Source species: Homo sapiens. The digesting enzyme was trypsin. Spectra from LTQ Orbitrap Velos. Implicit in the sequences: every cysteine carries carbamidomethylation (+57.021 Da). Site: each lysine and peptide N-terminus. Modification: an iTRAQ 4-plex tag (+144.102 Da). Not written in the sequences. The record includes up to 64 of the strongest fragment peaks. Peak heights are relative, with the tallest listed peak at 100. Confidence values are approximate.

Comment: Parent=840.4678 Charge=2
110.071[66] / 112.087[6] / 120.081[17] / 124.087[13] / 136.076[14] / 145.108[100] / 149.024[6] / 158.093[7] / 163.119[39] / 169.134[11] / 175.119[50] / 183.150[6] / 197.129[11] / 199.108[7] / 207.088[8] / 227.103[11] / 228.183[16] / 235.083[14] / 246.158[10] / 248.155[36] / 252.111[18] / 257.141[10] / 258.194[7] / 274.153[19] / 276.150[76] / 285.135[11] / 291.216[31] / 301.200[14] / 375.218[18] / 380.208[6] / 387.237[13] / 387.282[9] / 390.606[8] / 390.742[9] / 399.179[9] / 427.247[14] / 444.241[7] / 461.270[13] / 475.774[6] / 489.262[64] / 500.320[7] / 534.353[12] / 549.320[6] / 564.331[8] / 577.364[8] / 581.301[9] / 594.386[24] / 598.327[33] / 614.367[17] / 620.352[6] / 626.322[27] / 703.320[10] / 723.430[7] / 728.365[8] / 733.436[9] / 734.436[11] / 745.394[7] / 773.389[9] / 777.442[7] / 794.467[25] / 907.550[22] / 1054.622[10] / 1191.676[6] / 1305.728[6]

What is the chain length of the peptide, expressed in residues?
Residue count: 11.

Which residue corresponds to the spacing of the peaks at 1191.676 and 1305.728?
The match is asparagine (N): gap 114.052, residue mass 114.043.

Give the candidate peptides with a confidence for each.
MVNHFIAEFKR
Estimated probability: 99%
Other possibilities: nothing close

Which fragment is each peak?
cleaved tag: 145.108
b1: 276.150
H immonium: 110.071
b3: 489.262
y1: 175.119
a1: 248.155
a4: 598.327
b4: 626.322
y5: 794.467
y3: 594.386
y6: 907.550
b2: 375.218
internal-NH: 252.111
F immonium: 120.081
a3: 461.270
internal-HF: 285.135
y7: 1054.622
internal-HF-CO: 257.141
internal-NHF: 399.179
b5: 773.389
y3-NH3: 577.364
y1-NH3: 158.093
a5: 745.394
y5-NH3: 777.442
y4: 723.430
R-NH3 immonium: 112.087
y8: 1191.676
y9: 1305.728
internal-EFK: 549.320
internal-AEFK: 620.352

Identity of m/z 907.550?
m/z 907.550 is y6: the last 6 residues (IAEFKR), charge 1+.

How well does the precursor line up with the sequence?
The theoretical m/z is 840.4683, which gives an error of -0.6 ppm.